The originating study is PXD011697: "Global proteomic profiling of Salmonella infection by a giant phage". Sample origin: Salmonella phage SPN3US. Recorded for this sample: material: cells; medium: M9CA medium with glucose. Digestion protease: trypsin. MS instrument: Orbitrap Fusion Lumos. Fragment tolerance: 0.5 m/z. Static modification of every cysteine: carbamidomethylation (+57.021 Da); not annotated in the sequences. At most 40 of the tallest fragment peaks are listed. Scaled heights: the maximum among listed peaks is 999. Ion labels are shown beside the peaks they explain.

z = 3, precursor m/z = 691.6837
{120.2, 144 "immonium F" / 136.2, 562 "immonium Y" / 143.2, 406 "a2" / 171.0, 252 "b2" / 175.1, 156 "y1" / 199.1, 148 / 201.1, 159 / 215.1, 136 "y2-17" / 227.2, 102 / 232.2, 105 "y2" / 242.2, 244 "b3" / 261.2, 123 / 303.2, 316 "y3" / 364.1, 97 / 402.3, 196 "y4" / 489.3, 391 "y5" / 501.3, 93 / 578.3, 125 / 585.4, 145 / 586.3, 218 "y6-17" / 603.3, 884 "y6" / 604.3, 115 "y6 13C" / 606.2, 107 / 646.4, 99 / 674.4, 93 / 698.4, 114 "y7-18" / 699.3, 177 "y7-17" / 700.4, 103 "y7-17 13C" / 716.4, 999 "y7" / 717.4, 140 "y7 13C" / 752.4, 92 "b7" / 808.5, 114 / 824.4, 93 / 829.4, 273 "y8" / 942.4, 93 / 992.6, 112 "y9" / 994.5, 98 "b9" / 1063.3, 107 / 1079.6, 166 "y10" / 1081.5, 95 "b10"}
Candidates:
1) GIAFDTM(ox)LESYILNSVAGR - 99%
Modifications: oxidation on M7
Elemental formula: C91H145N23O30S
Calculated monoisotopic mass: 2072.0248 Da
Share of listed intensity explained: 79%
Backbone bonds with an ion: 13 of 18
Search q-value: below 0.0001